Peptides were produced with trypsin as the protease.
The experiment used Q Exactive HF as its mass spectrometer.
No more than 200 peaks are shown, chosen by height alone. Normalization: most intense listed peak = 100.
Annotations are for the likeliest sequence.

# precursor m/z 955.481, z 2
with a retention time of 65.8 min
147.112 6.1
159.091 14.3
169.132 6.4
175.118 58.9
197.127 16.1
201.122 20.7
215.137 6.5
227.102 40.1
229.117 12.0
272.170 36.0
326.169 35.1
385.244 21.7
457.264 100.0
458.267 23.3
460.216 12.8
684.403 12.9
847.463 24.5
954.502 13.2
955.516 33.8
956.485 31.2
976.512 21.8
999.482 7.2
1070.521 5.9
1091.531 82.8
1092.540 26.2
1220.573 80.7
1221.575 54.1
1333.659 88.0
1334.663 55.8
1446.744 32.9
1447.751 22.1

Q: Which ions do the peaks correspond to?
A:
y(11) 1333.659
y(9) 1091.531
y(10) 1220.573
y(1) 175.118
y(11) isotope 1334.663
y(10) isotope 1221.575
y(2) 272.170
y(12) 1446.744
y(9) isotope 1092.540
y(7) 847.463
y(12) isotope 1447.751
y(8) 976.512
y(6) 684.403

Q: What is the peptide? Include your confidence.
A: GGVSYLLEN(deam)EYGLELPR
ID confidence: 99%
Lower-ranked matches: nothing close

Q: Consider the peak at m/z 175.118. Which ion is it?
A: Assignment for m/z 175.118: y(1), i.e. the last residue (R), charge 1+.

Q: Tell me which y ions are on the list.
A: y1, y2, y6, y7, y8, y9, y10, y11 and y12.